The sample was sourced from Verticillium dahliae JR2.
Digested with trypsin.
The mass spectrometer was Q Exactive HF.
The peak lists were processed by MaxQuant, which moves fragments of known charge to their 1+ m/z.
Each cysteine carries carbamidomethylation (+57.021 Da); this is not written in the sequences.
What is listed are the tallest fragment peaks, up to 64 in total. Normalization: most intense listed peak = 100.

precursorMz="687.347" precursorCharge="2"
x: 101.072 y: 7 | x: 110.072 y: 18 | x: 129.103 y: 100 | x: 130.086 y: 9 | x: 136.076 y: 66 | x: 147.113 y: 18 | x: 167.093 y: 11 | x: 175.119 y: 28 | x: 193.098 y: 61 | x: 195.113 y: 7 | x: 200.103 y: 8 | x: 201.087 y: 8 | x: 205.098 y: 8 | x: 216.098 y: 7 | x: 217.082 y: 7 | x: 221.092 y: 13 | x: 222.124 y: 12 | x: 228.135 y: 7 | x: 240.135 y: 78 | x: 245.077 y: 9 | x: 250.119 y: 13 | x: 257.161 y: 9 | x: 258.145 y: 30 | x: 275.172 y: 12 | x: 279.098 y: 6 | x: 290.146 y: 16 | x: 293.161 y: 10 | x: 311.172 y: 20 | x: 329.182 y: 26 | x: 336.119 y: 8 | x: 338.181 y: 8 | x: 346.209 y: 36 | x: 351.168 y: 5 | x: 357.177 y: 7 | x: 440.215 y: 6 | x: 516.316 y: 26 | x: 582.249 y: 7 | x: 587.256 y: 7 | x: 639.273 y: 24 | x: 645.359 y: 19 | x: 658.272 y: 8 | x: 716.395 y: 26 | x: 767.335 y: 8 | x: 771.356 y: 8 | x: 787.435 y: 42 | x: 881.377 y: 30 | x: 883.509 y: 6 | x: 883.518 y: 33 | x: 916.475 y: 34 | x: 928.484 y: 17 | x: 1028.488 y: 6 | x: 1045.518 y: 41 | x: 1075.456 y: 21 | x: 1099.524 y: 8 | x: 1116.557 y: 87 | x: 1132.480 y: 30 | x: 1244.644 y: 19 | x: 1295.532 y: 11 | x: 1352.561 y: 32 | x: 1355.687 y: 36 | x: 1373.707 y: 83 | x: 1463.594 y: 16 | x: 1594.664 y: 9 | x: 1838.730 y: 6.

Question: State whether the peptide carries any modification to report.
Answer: Negative.

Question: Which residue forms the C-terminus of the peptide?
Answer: Lysine, K.

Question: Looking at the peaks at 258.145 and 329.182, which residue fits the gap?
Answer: Gap: 71.037 | Match: alanine (A) | Residue mass: 71.037

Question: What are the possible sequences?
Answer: EKAEEAAEGIAQK
Match probability: 99%

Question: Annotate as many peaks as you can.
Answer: 129.103 is y1-H2O+ | 1116.557 is y11+ | 240.135 is b2-H2O+ | 787.435 is y8+ | 1045.518 is y10+ | 346.209 is y3+ | 916.475 is y9+ | 258.145 is b2+ | 329.182 is b3+ | 516.316 is y5+ | 716.395 is y7+ | 311.172 is b3-H2O+ | 1244.644 is y12+ | 645.359 is y6+ | 147.113 is y1+ | 275.172 is y2+ | 257.161 is y2-H2O+ | 130.086 is y1-NH3+ | 1099.524 is b11+ | 101.072 is imm(Q) | 440.215 is b4-H2O+ | 1028.488 is b10+

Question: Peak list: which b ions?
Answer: b2, b3, b10 and b11.

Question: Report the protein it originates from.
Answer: peptidylprolyl isomerase (BJF96_g730, A0AA44WQX5), residues 153 to 165; the same sequence is also encoded elsewhere (other genes: 1).

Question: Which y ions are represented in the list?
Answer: y1, y2, y3, y5, y6, y7, y8, y9, y10, y11 and y12.